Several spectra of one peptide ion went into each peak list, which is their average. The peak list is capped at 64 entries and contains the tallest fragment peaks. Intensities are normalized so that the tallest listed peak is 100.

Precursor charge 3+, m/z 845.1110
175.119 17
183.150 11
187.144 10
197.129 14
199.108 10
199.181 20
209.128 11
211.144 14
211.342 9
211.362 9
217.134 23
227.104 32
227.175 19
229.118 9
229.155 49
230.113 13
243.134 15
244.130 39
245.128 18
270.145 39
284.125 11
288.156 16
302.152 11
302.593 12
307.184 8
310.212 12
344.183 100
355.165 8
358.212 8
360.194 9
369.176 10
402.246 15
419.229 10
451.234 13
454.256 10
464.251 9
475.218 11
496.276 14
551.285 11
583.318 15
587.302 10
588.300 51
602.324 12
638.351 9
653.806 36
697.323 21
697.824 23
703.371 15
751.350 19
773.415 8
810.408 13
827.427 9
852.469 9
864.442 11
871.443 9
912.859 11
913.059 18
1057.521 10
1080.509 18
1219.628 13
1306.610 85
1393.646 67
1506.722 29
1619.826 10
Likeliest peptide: SSLLDALTLLLSPESELYHFER
Probability correct: 99%
Mods: none
Calculated monoisotopic mass: 2532.3112 Da
Bonds covered: 12 of 21
Stretches of unproven order: S1-L3, L4-A6, L7-L9, P13-E14, S15-E16, F20-E21
Peaks accounted for: 175.12 is y1; 451.23 is y3; 588.30 is y4; 751.35 is y5; 864.44 is y6; 1080.51 is y8; 1306.61 is y10; 653.81 is y10²⁺; 1393.65 is y11; 697.32 is y11²⁺; 1506.72 is y12; 1619.83 is y13; 810.41 is y13²⁺; 288.16 is b3; 587.30 is b6; 270.15 is b3-H2O; 697.82 is y11²⁺+i

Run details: Material from Escherichia coli was analysed. The fragmentation method was HCD.